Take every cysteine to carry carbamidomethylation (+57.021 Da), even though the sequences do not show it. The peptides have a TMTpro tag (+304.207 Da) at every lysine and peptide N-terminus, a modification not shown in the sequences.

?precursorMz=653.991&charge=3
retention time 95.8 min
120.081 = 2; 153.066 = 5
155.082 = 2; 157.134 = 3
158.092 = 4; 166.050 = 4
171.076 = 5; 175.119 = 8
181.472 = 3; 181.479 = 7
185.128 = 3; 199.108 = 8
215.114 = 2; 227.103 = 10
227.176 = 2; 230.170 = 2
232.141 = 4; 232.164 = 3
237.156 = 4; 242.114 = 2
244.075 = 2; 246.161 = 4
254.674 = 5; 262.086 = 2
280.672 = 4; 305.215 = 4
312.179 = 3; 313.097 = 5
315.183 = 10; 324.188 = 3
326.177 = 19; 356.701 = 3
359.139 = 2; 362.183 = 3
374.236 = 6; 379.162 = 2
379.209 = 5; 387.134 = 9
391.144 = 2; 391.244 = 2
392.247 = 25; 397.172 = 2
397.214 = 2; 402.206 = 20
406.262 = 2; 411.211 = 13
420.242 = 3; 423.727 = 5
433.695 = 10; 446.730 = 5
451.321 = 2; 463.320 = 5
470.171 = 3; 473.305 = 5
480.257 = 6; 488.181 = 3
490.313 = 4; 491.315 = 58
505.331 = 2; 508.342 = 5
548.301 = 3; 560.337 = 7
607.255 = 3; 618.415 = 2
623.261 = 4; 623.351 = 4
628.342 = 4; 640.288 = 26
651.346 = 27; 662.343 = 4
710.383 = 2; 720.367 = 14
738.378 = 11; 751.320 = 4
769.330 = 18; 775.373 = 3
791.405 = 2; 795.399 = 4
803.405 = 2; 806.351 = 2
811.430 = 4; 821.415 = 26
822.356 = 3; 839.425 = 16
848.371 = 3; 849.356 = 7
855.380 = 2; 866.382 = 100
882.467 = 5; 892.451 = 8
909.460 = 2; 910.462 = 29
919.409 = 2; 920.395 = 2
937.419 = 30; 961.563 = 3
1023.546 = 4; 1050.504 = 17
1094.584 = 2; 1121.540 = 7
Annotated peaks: y1 = 175.119 | y2 = 232.141 | y3 = 379.209 | y4 = 480.257 | y5 = 640.288 | y6 = 769.330 | y7 = 866.382 | y7(2+) = 433.695 | y8 = 937.419 | y9 = 1050.504 | y10 = 1121.540 | b1 = 392.247 | b2 = 491.315 | b3 = 651.346 | b4 = 738.378 | b5 = 839.425 | b6 = 910.462 | b7 = 1023.546 | b8 = 1094.584 | y1-17 = 158.092 | y2-17 = 215.114 | y3-17 = 362.183 | y5-17 = 623.261 | y6-18 = 751.320 | y7-18 = 848.371 | y7-17 = 849.356 | y8-18 = 919.409 | y8-17 = 920.395 | b2-18 = 473.305 | b4-18 = 720.367 | b5-18 = 821.415 | b6-18 = 892.451 | a2 = 463.320 | a3 = 623.351 | a4 = 710.383 | a5 = 811.430 | a6 = 882.467 | internal AL-28 = 157.134 | internal AL = 185.128 | internal PE-28 = 199.108 | internal PE = 227.103 | internal CT-18 = 244.075 | internal CT = 262.086 | internal PEC = 387.134 | internal PECT = 488.181 | imm. F = 120.081 | cleaved tag = 305.215
Proposed peptides:
1) SVCSTALAPECTFGR - 99%
Modified residues: only the fixed ones | Monoisotopic mass: 1958.9515 Da | Cleavages seen: 14 of 14 | From protein: Diacylglycerol kinase theta (Dgkq, Q6P5E8) | Protein positions: 218-232 | Protein's organism: Mus musculus | Measured neutral mass: 1958.951 Da | Residues whose order the peaks leave open: none

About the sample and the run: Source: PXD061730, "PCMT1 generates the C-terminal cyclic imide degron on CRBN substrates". The study covers Homo sapiens and Mus musculus. The sample: run type: fraction series; material: hippocampus; tmt channels: wild type and Crbn knockout mice (4 each); fraction: 7. The proteins were cleaved with trypsin. Note that the data were acquired on Orbitrap Eclipse with HCD fragmentation.